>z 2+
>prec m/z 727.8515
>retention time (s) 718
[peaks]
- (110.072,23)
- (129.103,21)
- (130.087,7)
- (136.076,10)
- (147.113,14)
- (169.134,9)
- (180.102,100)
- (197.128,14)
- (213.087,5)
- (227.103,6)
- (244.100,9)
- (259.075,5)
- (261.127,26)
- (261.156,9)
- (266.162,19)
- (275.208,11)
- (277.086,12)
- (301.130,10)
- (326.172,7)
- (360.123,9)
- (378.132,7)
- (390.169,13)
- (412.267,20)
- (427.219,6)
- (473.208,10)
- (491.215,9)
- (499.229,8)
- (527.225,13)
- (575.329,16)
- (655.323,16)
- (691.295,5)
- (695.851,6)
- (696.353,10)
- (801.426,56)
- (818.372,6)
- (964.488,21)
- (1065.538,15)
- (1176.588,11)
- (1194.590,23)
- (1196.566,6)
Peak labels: 147.113 = y1 +K; 275.208 = y2 +K; 412.267 = y3 +H; 575.329 = y4 +Y; 801.426 = y6 +PE; 964.488 = y7 +Y; 1065.538 = y8 +T; 1194.590 = y9 +E; 261.127 = b2 +LM[Oxidation]; 390.169 = b3 +E; 491.215 = b4 +T; 129.103 = y1-H2O; 130.087 = y1-NH3; 197.128 = b2-CH4SO; 326.172 = b3-CH4SO; 427.219 = b4-CH4SO; 473.208 = b4-H2O; 695.851 = prec-CH4SO(2+); 227.103 = PE internal; 259.075 = M[Oxidation]E-H2O internal; 266.162 = HK internal; 277.086 = M[Oxidation]E internal; 301.130 = YH internal; 360.123 = M[Oxidation]ET-H2O internal; 378.132 = M[Oxidation]ET internal; 527.225 = PEYH internal; 655.323 = PEYHK internal; 110.072 = imm H; 136.076 = imm Y; 696.353 = prec-CH4SO(2+) iso1
Peptide candidates: {"LM[Oxidation]ETYPEYHKK": 0.99}
Modified residues: oxidation on M2
Calculated monoisotopic mass: 1453.6912 Da
Precursor mass error: -1.9 ppm
Backbone bonds with an ion: 8 of 10
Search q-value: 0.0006
Organism: Drosophila melanogaster
Order not shown by the fragments: L1-M2, P6-E7

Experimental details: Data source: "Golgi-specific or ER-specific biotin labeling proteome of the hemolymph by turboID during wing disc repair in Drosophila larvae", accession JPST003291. Sample from Drosophila melanogaster. Recorded for this sample: material: larval hemolymph; genotype: fat body Mgat2-V5-TurboID (Golgi-targeted); treatment: wing disc ablation. Protein cleavage by trypsin. The measurements used Q Exactive as the mass spectrometer and HCD for fragmentation.